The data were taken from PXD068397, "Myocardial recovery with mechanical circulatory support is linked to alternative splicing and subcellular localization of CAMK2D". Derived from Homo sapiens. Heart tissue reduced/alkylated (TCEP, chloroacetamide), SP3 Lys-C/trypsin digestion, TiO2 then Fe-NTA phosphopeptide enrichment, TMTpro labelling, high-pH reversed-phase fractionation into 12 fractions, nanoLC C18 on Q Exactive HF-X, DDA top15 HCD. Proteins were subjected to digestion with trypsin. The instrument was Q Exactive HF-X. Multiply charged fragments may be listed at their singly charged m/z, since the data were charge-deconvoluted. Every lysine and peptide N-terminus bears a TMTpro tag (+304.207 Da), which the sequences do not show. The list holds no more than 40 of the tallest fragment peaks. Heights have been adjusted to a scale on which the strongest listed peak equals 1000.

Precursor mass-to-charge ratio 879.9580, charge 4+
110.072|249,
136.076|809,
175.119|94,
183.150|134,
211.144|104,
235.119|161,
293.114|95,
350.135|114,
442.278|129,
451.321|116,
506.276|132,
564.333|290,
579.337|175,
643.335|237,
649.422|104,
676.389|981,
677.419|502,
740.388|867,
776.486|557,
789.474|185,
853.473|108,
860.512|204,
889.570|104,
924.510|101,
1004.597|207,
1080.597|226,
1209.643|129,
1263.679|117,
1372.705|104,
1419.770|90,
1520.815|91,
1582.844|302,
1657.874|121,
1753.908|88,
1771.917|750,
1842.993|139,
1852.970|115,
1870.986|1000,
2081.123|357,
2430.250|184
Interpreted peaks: {"175.119": "y1", "506.276": "y4", "643.335": "y5", "740.388": "y6", "853.473": "y7", "924.510": "y8", "564.333": "b3", "677.419": "b4", "776.486": "b5", "889.570": "b6", "1004.597": "b7", "1263.679": "b10", "1419.770": "b12", "1520.815": "b13", "1657.874": "b14", "1771.917": "b15", "1870.986": "b16", "2081.123": "b18", "2430.250": "b21", "442.278": "y4-64", "579.337": "y5-64", "676.389": "y6-64", "789.474": "y7-64", "860.512": "y8-64", "1080.597": "y10-64", "1209.643": "y11-64", "1372.705": "y12-64", "1582.844": "y14-64", "1753.908": "b15-18", "1852.970": "b16-18", "649.422": "a4", "1842.993": "a16", "183.150": "int. PI-28", "211.144": "int. PI", "235.119": "int. PH", "293.114": "int. YE", "350.135": "int. YEG", "110.072": "imm(H)", "136.076": "imm(Y)"}
First choice: TTGIVLDSGDGVTHNVPIYEGYALPHAIM(+15.99)R
Match probability: 99%
Could also be: none
Precursor error: -0.4 ppm; Share of listed intensity explained: 99%; Precursor neutral mass: 3515.803 Da; Residues the ladder does not order: T1-G3, S8-D10, G11-V12, P17-I18, Y19-G21, A27-M29